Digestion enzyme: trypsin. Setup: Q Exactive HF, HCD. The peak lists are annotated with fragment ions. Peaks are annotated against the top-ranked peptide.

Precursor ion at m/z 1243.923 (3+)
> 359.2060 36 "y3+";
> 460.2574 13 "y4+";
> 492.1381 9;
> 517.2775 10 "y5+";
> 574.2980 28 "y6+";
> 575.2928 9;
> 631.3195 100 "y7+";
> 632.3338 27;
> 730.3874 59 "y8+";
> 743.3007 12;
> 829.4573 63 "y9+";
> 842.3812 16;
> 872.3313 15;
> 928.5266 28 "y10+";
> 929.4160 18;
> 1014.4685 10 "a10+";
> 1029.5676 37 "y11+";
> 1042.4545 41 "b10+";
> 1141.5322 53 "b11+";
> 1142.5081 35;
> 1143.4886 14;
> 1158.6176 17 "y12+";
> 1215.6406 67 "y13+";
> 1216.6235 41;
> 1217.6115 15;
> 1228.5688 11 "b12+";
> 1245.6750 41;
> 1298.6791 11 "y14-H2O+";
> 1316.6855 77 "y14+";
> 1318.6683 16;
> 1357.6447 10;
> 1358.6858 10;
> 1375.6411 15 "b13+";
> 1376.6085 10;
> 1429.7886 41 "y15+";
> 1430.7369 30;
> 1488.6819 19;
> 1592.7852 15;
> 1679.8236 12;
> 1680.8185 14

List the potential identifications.
LGEPEDC[Carbamidomethyl]AGIVSFLC[Carbamidomethyl]SEDASYITGETVVVGGGTPSR
How sure: confident, 99%

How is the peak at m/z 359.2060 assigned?
m/z 359.2060: y3+, the last 3 residues (PSR), charge 1+.

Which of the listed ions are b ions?
b10, b11, b12 and b13.

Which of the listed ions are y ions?
y3, y4, y5, y6, y7, y8, y9, y10, y11, y12, y13, y14 and y15.